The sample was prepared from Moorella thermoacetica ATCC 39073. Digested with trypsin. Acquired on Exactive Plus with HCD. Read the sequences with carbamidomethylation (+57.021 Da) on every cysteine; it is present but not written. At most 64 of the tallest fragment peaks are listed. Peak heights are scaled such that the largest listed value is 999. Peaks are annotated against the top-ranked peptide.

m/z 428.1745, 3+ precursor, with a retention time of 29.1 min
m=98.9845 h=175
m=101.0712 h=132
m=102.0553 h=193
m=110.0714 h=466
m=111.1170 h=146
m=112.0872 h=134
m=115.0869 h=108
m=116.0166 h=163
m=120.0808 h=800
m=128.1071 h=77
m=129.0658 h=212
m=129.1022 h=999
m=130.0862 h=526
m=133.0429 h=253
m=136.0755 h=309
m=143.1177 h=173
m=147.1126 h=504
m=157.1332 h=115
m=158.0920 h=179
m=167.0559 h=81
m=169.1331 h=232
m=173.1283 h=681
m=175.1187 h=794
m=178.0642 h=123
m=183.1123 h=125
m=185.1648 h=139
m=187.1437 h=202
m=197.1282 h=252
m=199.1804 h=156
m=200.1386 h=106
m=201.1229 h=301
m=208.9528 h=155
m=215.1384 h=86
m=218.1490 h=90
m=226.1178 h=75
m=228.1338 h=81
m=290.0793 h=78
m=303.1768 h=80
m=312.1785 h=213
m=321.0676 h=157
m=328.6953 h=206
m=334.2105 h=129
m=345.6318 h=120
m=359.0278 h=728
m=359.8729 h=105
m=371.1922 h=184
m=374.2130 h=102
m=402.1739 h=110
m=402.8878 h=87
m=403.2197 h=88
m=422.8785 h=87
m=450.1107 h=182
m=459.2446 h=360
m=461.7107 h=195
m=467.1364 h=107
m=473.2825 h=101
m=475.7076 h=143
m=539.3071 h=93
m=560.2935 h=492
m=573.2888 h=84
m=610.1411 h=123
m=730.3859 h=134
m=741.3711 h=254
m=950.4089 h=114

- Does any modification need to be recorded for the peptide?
  No.

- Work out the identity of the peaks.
  imm(E) at 102.0553, imm(H) at 110.0714, imm(R-NH3) at 112.0872, imm(F) at 120.0808, a1 at 133.0429, y1-NH3 at 158.0920, y1 at 175.1187, y2 at 312.1785, b2 at 321.0676, b3 at 450.1107, y3 at 459.2446, y4 at 560.2935, b4 at 610.1411

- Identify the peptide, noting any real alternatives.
  CCECITFHR (99%)